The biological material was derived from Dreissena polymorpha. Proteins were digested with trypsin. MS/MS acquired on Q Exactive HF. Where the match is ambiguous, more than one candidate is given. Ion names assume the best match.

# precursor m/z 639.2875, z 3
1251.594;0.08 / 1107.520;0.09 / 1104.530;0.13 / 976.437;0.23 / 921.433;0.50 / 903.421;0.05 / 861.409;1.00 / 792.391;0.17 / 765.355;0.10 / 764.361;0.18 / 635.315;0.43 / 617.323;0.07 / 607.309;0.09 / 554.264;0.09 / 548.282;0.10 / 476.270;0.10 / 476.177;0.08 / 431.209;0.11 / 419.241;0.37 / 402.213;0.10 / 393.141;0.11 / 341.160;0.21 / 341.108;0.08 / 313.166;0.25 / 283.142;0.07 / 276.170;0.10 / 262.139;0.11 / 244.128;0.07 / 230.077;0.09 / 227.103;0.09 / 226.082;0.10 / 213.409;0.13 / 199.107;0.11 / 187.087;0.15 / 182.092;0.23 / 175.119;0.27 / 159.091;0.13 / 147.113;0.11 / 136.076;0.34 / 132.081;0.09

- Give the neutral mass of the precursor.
  1914.841 Da; that is (m/z − 1.00728) times 3.

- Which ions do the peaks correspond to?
  175.119: y1 | 419.241: y3 | 548.282: y4 | 635.315: y5 | 764.361: y6 | 861.409: y7 | 431.209: y7++ | 976.437: y8 | 1104.530: y9 | 1251.594: y10 | 765.355: y12++ | 402.213: y3-NH3 | 199.107: int(PE-CO) | 227.103: int(PE) | 230.077: int(ND) | 244.128: int(KD) | 276.170: int(FK) | 393.141: int(NDY) | 554.264: int(DYFK) | 136.076: imm. Y

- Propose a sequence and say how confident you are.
  GSQNDYFKDPESEPFR (99%)

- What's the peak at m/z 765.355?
  The peak at m/z 765.355 is the ion y12++, which here means the last 12 residues (DYFKDPESEPFR), charge 2+.